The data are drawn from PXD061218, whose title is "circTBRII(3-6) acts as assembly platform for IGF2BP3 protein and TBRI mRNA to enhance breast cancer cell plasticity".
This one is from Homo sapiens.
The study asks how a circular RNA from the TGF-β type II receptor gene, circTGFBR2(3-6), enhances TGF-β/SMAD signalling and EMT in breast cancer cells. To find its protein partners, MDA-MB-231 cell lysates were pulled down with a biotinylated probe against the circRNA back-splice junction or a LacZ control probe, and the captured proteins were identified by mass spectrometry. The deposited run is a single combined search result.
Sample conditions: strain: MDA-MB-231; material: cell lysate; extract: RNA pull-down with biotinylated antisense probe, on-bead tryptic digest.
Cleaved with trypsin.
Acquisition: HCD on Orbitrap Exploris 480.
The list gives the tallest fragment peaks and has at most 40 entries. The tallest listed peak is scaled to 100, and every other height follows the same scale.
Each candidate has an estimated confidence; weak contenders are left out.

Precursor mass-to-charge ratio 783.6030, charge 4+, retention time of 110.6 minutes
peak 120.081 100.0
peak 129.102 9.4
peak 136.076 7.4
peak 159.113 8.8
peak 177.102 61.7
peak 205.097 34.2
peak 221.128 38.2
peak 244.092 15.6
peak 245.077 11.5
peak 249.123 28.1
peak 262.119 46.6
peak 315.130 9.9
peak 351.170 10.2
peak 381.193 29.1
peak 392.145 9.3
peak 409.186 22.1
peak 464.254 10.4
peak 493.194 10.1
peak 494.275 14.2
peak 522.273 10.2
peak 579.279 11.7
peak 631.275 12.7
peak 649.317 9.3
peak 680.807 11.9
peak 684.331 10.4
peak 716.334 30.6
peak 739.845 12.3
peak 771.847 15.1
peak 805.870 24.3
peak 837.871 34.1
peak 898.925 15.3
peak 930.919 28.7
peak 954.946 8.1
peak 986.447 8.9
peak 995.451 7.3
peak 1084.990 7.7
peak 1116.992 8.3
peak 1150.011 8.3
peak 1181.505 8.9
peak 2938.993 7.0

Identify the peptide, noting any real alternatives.
  GFGFITFEDEQSVDQAVNM[+15.9949]HFHDIM[+15.9949]GK - 99%

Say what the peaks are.
120.081 → imm F
129.102 → y1-H2O
177.102 → a2
205.097 → b2
221.128 → internal-TF-CO
244.092 → internal-DQ
245.077 → internal-ED
249.123 → internal-TF
262.119 → b3
315.130 → internal-DQA
351.170 → y3
381.193 → a4
392.145 → internal-FED
409.186 → b4
464.254 → y4
493.194 → internal-TFED
494.275 → a5
522.273 → b5
579.279 → y5
631.275 → y10^2+
680.807 → y11^2+
716.334 → y6
771.847 → y13-NH3^2+
805.870 → y14-CH4SO^2+
837.871 → y14^2+
898.925 → y16-CH4SO^2+
930.919 → y16^2+
1084.990 → y19-CH4SO^2+
1116.992 → y19^2+
1181.505 → y20^2+

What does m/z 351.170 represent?
m/z 351.170 = y3; the last 3 residues (MGK), charge 1+.

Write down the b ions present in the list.
b2, b3, b4 and b5.

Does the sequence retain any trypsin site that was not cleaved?
Zero missed sites.

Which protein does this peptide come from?
DAZ-associated protein 1 (DAZAP1, Q96EP5), residues 155 to 181.